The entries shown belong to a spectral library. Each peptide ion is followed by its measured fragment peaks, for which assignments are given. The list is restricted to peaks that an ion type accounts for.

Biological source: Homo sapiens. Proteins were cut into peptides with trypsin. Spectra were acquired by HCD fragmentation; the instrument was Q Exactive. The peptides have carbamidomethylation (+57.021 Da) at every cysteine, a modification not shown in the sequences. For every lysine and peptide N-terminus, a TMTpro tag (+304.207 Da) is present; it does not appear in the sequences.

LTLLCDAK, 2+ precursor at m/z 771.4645
187.144 7 TL-CO internal
197.129 7 TL-H2O internal
215.139 8 TL internal
305.214 77 whole tag
390.304 48 a1
418.299 81 b1
451.320 100 y1
501.335 9 b2-H2O
519.346 64 b2
522.357 54 y2
604.436 15 a3
614.419 12 b3-H2O
632.430 58 b3
745.514 36 b4
797.415 36 y4
910.499 23 y5
1020.571 39 b6
1023.585 10 y6
1091.615 8 b7
1124.630 17 y7
ID confidence: very high, 99%

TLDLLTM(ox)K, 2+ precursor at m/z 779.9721
305.214 32 whole tag
378.267 7 a1
406.262 37 b1
451.320 41 y1
519.348 14 b2
534.357 28 y2-CH4SO
634.373 100 b3
699.402 13 y3
719.463 12 a4
747.458 66 b4
747.972 46 p-CH4SO++
812.487 6 y4
832.546 9 a5
860.541 49 b5
861.569 19 y5-CH4SO
943.580 8 b6-H2O
961.589 19 b6
976.600 9 y6-CH4SO
1044.624 6 b7-CH4SO
1089.681 5 y7-CH4SO
ID confidence: very high, 99%

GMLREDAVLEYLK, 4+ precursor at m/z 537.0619
102.055 15 immonium E
136.076 100 immonium Y
243.134 4 LE internal
282.705 3 y2++
305.214 11 whole tag
399.226 4 DAVL internal
451.320 97 y1
493.277 2 b2
503.769 41 b6++
539.288 28 b7++
564.404 27 y2
588.822 34 b8++
606.361 3 b3
645.364 21 b9++
709.885 31 b10++
727.468 6 y3
745.434 3 b4-NH3
762.468 4 b4
989.506 3 b6-NH3
1006.533 2 b6
1060.544 2 b7-NH3
1077.569 3 b7
1148.638 3 a8
1176.631 2 b8
ID confidence: very high, 99%

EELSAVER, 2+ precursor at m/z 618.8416
102.055 8 immonium E
112.087 10 immonium R-NH3
158.093 15 y1-NH3
175.119 100 y1
287.135 9 y2-NH3
304.162 7 y2
305.214 11 whole tag
403.230 4 y3
434.257 15 b1
474.268 7 y4
561.299 8 y5
563.299 18 b2
674.384 25 y6
676.385 12 b3
745.406 13 b4-H2O
763.415 18 b4
803.425 23 y7
806.459 4 a5
816.441 7 b5-H2O
834.453 22 b5
933.523 7 b6
ID confidence: very high, 99%